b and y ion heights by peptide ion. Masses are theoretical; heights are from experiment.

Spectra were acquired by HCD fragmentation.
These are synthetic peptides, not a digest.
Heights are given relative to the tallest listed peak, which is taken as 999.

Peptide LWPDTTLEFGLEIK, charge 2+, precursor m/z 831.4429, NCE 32
147.113: 100 "y1"
260.197: 100 "y2"
300.171: 260 "b2"
389.239: 50 "y3"
502.324: 40 "y4"
559.345: 150 "y5"
681.861: 330 "y12^2+"
706.413: 260 "y6"
774.901: 30 "y13^2+"
835.456: 270 "y7"
948.540: 210 "y8"
956.472: 20 "b8"
1049.588: 190 "y9"
1103.541: 120 "b9"
1150.635: 270 "y10"
1265.662: 220 "y11"
1362.715: 999 "y12"

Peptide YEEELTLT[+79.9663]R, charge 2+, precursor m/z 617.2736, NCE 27
175.119: 92 "y1"
293.113: 999 "b2"
356.133: 34 "y2"
422.156: 230 "b3"
469.217: 80 "y3"
471.221: 23 "y7^2+"
551.198: 195 "b4"
570.265: 367 "y4"
664.282: 69 "b5"
683.349: 310 "y5"
765.330: 46 "b6"
812.391: 207 "y6"
941.434: 666 "y7"

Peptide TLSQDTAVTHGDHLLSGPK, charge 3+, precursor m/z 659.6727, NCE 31
147.113: 40 "y1"
215.139: 260 "b2"
244.166: 50 "y2"
301.187: 60 "y3"
302.171: 30 "b3"
388.219: 90 "y4"
430.230: 30 "b4"
501.303: 50 "y5"
530.780: 100 "y10^2+"
581.304: 120 "y11^2+"
614.387: 30 "y6"
630.838: 90 "y12^2+"
666.357: 120 "y13^2+"
682.315: 10 "b13^2+"
716.881: 200 "y14^2+"
751.446: 70 "y7"
774.394: 370 "y15^2+"
795.400: 10 "b15^2+"
838.424: 100 "y16^2+"
838.916: 70 "b16^2+"
881.940: 999 "y17^2+"
923.495: 190 "y9"
938.482: 10 "y18^2+"
1060.553: 140 "y10"
1161.601: 170 "y11"
1260.670: 50 "y12"
1331.707: 30 "y13"

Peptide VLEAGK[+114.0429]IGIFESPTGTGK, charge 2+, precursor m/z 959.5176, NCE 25
147.113: 20 "y1"
204.134: 70 "y2"
213.160: 110 "b2"
305.182: 20 "y3"
342.202: 100 "b3"
362.203: 50 "y4"
413.239: 100 "b4"
463.251: 20 "y5"
470.261: 50 "b5"
560.304: 230 "y6"
647.336: 230 "y7"
712.399: 350 "b6"
724.891: 60 "y13^2+"
753.402: 100 "y14^2+"
776.378: 140 "y8"
788.920: 220 "y15^2+"
825.483: 400 "b7"
853.441: 210 "y16^2+"
882.504: 90 "b8"
909.983: 100 "y17^2+"
923.447: 480 "y9"
995.588: 210 "b9"
1036.531: 140 "y10"
1093.552: 999 "y11"
1142.657: 60 "b10"
1206.636: 539 "y12"
1271.699: 80 "b11"
1358.731: 60 "b12"
1448.774: 50 "y13"
1505.796: 120 "y14"
1556.832: 20 "b14"
1576.833: 60 "y15"
1705.875: 20 "y16"
1714.901: 30 "b16"

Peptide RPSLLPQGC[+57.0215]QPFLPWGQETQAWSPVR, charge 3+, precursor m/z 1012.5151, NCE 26
175.119: 50 "y1"
254.161: 30 "b2"
371.240: 140 "y3"
425.251: 10 "b8^2+"
454.277: 50 "b4"
458.272: 280 "y4"
505.266: 40 "b9^2+"
567.361: 430 "b5"
569.295: 190 "b10^2+"
617.822: 160 "b11^2+"
644.352: 140 "y5"
664.414: 10 "b6"
691.356: 430 "b12^2+"
715.389: 120 "y6"
722.852: 20 "y12^2+"
747.898: 380 "b13^2+"
771.378: 759 "y13^2+"
792.473: 100 "b7"
796.424: 40 "b14^2+"
827.920: 130 "y14^2+"
843.447: 70 "y7"
849.494: 50 "b8"
889.464: 20 "b15^2+"
917.975: 30 "b16^2+"
944.495: 160 "y8"
949.981: 80 "y16^2+"
982.004: 10 "b17^2+"
1009.525: 90 "b9"
1073.537: 130 "y9"
1137.583: 430 "b10"
1161.078: 10 "b20^2+"
1186.566: 20 "y20^2+"
1196.597: 20 "b21^2+"
1201.596: 90 "y10"
1235.092: 40 "y21^2+"
1258.617: 300 "y11"
1381.704: 130 "b12"
1444.697: 90 "y12"
1494.789: 470 "b13"
1541.750: 999 "y13"
1654.834: 40 "y14"
1898.955: 30 "y16"

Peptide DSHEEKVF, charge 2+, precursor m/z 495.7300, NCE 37
166.086: 999 "y1"
203.066: 40 "b2"
265.155: 200 "y2"
340.125: 480 "b3"
363.656: 40 "b6^2+"
393.250: 80 "y3"
394.701: 390 "y6^2+"
413.190: 180 "b7^2+"
438.217: 100 "y7^2+"
469.168: 529 "b4"
598.210: 649 "b5"
651.335: 100 "y5"
726.305: 340 "b6"
788.394: 30 "y6"
825.374: 70 "b7"

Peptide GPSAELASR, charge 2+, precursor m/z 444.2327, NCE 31
155.081: 270 "b2"
175.119: 60 "y1"
242.114: 160 "b3"
262.151: 70 "y2"
313.151: 30 "b4"
333.188: 230 "y3"
415.722: 200 "y8^2+"
442.193: 20 "b5"
446.272: 440 "y4"
575.315: 500 "y5"
646.352: 450 "y6"
733.384: 999 "y7"

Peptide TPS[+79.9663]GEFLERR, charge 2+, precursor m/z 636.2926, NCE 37
175.119: 999 "y1"
199.108: 250 "b2"
331.220: 380 "y2"
360.711: 200 "y5^2+"
425.233: 50 "y6^2+"
453.743: 889 "y7^2+"
460.263: 40 "y3"
720.415: 130 "y5"
906.479: 380 "y7"

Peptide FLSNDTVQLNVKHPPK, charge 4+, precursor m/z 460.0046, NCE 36
147.113: 120 "y1"
171.113: 10 "y3^2+"
244.166: 420 "y2"
261.160: 170 "b2"
341.218: 999 "y3"
348.192: 50 "b3"
410.245: 90 "y7^2+"
462.235: 20 "b4"
466.787: 70 "y8^2+"
478.277: 100 "y4"
530.817: 70 "y9^2+"
577.262: 90 "b5"
580.351: 60 "y10^2+"
606.372: 70 "y5"
678.309: 40 "b6"
705.441: 40 "y6"
819.484: 130 "y7"
932.568: 80 "y8"
1060.626: 20 "y9"